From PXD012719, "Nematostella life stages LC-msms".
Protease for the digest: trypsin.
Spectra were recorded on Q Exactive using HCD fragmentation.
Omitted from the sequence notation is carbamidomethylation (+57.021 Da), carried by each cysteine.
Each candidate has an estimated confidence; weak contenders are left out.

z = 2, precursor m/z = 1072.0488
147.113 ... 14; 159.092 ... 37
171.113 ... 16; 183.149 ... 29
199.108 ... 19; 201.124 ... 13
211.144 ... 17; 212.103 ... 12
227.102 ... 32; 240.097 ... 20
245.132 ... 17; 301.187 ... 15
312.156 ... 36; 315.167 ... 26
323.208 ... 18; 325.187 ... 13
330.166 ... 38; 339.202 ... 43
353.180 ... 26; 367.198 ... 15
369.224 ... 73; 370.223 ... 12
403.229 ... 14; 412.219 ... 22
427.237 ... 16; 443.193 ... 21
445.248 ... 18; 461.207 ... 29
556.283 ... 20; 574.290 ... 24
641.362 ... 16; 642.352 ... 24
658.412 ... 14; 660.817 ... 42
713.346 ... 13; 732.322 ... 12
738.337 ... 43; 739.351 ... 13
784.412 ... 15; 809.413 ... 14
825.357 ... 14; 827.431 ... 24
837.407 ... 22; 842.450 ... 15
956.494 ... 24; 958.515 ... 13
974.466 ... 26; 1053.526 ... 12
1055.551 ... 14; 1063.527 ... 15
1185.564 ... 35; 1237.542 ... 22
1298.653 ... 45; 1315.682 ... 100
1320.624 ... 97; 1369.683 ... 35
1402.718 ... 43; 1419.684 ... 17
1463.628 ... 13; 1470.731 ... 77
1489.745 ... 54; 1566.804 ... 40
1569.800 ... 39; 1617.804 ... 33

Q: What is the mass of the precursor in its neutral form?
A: In daltons, 2142.083, from (m/z − 1.00728) × 2.

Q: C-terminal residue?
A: Lysine, symbol K.

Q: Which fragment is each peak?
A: 147.113 -> y1, 201.124 -> y2-NH3, 312.156 -> b3-H2O, 325.187 -> internal LNP, 330.166 -> b3, 403.229 -> y4, 443.193 -> b4-H2O, 445.248 -> internal SLML, 461.207 -> b4, 556.283 -> b5-H2O, 574.290 -> b5, 738.337 -> y7, 827.431 -> b8-H2O, 837.407 -> y8, 974.466 -> y9, 1055.551 -> b10-NH3, 1063.527 -> prec-NH3++, 1185.564 -> y11, 1298.653 -> y12, 1369.683 -> y13, 1470.731 -> y14, 1569.800 -> y15

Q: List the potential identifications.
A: {"ESLMLVTALNPHVGYDNAAK": 0.99}

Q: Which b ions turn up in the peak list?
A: b3, b4 and b5.